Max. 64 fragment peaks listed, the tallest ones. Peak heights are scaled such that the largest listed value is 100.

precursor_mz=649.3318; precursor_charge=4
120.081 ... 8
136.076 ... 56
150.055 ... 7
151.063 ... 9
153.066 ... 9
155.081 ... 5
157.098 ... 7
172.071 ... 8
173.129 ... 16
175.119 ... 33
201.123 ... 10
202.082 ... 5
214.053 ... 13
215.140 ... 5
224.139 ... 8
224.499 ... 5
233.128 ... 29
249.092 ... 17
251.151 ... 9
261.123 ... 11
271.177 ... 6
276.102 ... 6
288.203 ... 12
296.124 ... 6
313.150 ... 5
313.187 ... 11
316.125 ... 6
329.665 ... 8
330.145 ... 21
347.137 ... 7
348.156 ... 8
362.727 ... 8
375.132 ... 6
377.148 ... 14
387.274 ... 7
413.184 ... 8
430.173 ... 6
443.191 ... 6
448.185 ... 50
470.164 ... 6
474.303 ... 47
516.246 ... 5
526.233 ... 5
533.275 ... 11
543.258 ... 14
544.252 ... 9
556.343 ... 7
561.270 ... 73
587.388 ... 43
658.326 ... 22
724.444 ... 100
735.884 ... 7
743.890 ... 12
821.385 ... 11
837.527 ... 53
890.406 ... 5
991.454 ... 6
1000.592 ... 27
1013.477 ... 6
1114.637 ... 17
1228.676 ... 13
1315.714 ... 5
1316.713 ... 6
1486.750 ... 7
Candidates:
  TM(ox)QALPYSTVGNSNNYLHLSVLR - 0.99
Formula: C113H180N32O36S
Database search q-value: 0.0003
Source protein: Complement C3 (C3, P01024)
Position in protein: 440-462
Taxon: Homo sapiens
Observed mass: 2593.298 Da
What each peak is: y6+ (724.444); b5+ (561.270); Y immonium (136.076); y7+ (837.527); b4+ (448.185); y4+ (474.303); y5+ (587.388); y1+ (175.119); int PY-CO (233.128); y8+ (1000.592); b6+ (658.326); int PYS-H2O (330.145); y9+ (1114.637); b2+ (249.092); int TV-CO (173.129); b5-H2O+ (543.258); b3+ (377.148); y10+ (1228.676); y13++ (743.890); y2+ (288.203); int PY (261.123); int QAL (313.187); a5+ (533.275); b7+ (821.385); int TV (201.123); int LH (251.151); y6++ (362.727); int PYS (348.156); int GN (172.071); y3+ (387.274); int M(ox)QA (347.137); int VG (157.098); y2-NH3+ (271.177); b4-H2O+ (430.173); int NSN (316.125); int M(ox)Q (276.102); y11+ isotope (1316.713); b9-H2O+ (991.454); int NS (202.082); y11+ (1315.714); b8-H2O+ (890.406); b3-CH4SO+ (313.150)

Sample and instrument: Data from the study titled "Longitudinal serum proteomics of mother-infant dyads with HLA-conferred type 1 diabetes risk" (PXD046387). Species: Homo sapiens. The sample: material: serum; clinical group: HLA-conferred type 1 diabetes risk; time: time of delivery. Digestion: trypsin. Instrument = Q Exactive HF; fragmentation = HCD.